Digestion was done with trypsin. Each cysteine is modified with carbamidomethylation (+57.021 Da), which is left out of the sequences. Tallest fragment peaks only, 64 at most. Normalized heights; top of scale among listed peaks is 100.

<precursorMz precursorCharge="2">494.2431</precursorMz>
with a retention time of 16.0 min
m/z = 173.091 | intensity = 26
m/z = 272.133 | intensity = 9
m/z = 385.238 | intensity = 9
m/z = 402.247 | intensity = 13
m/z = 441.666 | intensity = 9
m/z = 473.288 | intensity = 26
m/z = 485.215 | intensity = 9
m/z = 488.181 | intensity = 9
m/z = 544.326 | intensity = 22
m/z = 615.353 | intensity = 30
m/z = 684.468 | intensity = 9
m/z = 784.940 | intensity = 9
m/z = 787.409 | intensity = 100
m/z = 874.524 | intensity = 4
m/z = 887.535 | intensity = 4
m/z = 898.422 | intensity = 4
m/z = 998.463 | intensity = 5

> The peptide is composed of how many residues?
10 residues long.

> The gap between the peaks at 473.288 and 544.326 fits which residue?
A difference of 71.038 is observed; it matches alanine (A), residue mass 71.037.

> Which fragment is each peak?
y3+ +LNR: 402.247
y4+ +A: 473.288
y5+ +A: 544.326
y6+ +A: 615.353
y8+ +GD: 787.409
y2-NH3+: 272.133
y9-H2O+: 898.422
a2+: 173.091

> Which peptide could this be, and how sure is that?
AEGDAAALNR (confidence 99%)

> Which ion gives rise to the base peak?
The peak at m/z 787.409 belongs to y8+, i.e. the last 8 residues (GDAAALNR), charge 1+.

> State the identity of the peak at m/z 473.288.
The ion y4+ accounts for m/z 473.288: the last 4 residues (ALNR), charge 1+.

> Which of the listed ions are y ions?
y3, y4, y5, y6 and y8.